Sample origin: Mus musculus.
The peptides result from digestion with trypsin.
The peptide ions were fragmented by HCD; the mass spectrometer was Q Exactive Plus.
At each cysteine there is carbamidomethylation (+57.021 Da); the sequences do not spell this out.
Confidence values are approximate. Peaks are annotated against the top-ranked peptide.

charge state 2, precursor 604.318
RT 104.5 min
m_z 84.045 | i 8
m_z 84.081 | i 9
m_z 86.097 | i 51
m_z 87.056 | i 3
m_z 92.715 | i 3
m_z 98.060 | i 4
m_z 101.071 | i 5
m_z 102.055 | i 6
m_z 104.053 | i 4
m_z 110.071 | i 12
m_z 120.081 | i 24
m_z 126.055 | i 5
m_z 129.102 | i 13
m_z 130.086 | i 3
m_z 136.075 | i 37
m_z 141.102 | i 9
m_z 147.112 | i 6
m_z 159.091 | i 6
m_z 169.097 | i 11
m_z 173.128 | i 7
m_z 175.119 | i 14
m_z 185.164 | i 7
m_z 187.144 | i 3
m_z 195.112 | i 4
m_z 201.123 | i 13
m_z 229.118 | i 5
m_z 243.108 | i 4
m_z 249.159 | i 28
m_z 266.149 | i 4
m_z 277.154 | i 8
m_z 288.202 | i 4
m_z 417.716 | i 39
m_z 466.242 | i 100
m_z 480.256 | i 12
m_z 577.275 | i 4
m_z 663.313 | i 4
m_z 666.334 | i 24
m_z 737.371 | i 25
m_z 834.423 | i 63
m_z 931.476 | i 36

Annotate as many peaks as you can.
175.12  y1 +R
480.26  y4 +GTF
666.33  y5 +W
737.37  y6 +A
834.42  y7 +P
417.72  y7^2+
931.48  y8 +P
466.24  y8^2+
277.15  b2 +LY
249.16  a2
141.10  int(PA-CO)
169.10  int(PA)
195.11  int(PP)
266.15  int(PPA)
86.10  Imm-L/I
120.08  Imm-F
136.08  Imm-Y
159.09  Imm-W

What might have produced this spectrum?
LYPPAWGTFR (prob. 0.99)

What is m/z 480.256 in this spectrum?
The peak at m/z 480.256 is y4: the last 4 residues (GTFR), charge 1+.

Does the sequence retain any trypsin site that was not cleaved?
None.

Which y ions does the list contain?
y1, y4, y5, y6, y7 and y8.

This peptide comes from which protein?
Cholesterol 24-hydroxylase (Cyp46a1, Q9WVK8), residues 363 to 372.